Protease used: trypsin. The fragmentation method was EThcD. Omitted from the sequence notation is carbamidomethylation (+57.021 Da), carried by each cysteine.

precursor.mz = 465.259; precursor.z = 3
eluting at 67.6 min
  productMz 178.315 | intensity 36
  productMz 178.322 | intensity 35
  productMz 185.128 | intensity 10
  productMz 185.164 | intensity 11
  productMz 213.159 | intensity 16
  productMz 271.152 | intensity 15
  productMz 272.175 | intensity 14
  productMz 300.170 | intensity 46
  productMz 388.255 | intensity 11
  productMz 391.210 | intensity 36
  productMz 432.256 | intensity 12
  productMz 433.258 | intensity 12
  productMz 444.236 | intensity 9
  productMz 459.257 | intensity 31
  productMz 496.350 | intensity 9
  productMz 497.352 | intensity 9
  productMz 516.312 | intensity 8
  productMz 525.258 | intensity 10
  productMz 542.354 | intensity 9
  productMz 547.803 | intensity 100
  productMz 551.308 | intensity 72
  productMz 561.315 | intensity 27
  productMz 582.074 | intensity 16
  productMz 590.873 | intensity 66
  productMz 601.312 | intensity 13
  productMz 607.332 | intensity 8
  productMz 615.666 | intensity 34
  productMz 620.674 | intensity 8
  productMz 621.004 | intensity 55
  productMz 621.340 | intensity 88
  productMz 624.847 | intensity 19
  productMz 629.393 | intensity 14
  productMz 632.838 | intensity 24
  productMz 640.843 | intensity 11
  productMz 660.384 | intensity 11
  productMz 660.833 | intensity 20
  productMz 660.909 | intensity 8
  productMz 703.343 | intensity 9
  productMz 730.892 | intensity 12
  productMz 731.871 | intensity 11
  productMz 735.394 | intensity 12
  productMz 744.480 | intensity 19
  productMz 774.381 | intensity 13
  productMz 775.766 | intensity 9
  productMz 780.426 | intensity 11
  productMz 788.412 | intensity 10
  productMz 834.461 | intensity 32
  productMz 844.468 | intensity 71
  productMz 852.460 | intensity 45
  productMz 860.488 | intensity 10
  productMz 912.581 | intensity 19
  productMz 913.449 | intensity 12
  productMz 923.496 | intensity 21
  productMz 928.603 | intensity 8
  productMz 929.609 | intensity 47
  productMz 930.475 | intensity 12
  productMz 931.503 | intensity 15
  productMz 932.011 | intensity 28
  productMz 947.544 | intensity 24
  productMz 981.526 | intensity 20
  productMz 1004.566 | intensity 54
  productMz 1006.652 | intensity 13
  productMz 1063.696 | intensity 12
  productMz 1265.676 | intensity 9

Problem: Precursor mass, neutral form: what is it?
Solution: 1392.755 Da, the result of (m/z minus 1.00728) times 3.

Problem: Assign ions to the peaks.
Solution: a2 (272.175), b2 (300.170), z3 (391.210), precursor-H2O+++ (459.257), y10++ (547.803), c4 (551.308), z5 (561.315), y11++ (640.843), z6 (660.384), c6 (735.394), c7 (834.461), z8 (844.468), y8 (860.488), c8 (947.544), z9 (981.526), c9 (1004.566)

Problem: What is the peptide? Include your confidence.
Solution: IWPHSPVIGYPK
Probability: 0.99

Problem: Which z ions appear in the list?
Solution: z3, z5, z6, z8 and z9.

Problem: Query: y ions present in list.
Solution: y8, y10 and y11.